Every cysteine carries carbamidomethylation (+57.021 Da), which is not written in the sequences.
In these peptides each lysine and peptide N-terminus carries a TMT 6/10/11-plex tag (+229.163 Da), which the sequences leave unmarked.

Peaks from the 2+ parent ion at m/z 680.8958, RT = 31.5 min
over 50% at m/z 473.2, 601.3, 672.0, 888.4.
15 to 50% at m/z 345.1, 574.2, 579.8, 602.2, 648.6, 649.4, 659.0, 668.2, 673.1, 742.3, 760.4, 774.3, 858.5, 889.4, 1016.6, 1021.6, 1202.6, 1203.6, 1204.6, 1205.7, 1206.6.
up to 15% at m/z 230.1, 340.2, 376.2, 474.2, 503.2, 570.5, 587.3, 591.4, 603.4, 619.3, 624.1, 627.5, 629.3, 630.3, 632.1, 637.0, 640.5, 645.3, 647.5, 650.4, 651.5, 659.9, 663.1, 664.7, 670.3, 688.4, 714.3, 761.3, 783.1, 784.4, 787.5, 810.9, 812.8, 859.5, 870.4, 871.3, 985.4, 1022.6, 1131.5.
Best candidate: DQTVTNPK
Estimated probability: 0.99
Also possible: none in contention
Modifications: only the fixed ones
Calculated monoisotopic mass: 1359.7764 Da
Precursor mass error: +0.5 ppm
Share of listed intensity explained: 39%
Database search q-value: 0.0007
Protein's organism: Mus musculus
Order taken from the database: none
Ions assigned:
mz,ion
345.1,b1
376.2,y1
473.2,y2
474.2,y2 isotope
574.2,b3
587.3,y3
645.3,a4
670.3,y4-H2O
672.0,precursor-H2O++
688.4,y4
774.3,b5
787.5,y5
870.4,b6-H2O
888.4,y6
889.4,y6 isotope
985.4,b7
1016.6,y7

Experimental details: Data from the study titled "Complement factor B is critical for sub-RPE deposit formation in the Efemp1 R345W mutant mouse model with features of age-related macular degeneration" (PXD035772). The sample was sourced from Mus musculus. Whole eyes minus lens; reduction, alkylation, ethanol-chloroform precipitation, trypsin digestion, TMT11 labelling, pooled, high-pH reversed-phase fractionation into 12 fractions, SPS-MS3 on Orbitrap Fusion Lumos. Digestion of the proteins employed trypsin. Measured on Orbitrap Fusion Lumos (CID). MS2 resolution: low (0.5 m/z tolerance).